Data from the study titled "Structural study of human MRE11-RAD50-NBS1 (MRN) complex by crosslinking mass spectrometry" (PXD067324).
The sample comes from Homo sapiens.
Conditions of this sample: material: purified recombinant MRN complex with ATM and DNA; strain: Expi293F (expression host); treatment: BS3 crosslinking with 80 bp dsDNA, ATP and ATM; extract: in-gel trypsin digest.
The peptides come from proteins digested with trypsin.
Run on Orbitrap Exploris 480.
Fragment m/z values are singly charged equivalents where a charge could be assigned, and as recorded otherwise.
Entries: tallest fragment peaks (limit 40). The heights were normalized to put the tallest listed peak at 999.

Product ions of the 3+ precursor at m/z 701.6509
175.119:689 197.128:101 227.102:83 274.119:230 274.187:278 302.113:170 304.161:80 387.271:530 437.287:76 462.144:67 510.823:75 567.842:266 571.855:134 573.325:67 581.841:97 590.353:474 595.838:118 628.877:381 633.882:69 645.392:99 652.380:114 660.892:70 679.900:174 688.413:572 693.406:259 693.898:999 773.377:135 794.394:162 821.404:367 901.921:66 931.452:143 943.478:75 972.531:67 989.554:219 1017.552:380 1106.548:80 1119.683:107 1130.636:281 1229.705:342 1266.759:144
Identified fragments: 175.12 (y1 +R), 794.39 (y6), 931.45 (y7 +H), 821.40 (y13(2+)), 302.11 (b2 +DW), 462.14 (b3 +C[+57.0215]), 274.12 (a2)
Proposed peptide: DWC[+57.0215]PELEELHYQAAWR
Match confidence: very likely
Elemental formula: C95H131N25O28S
Monoisotopic mass: 2101.9316 Da
Mass error: -0.4 ppm
Share of listed intensity explained: 21%
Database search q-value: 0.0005
From protein: Serine-protein kinase ATM (ATM, Q13315)
Residues: 2090-2105
Residues whose order the peaks leave open: D1-W2, P4-L9, Y11-W15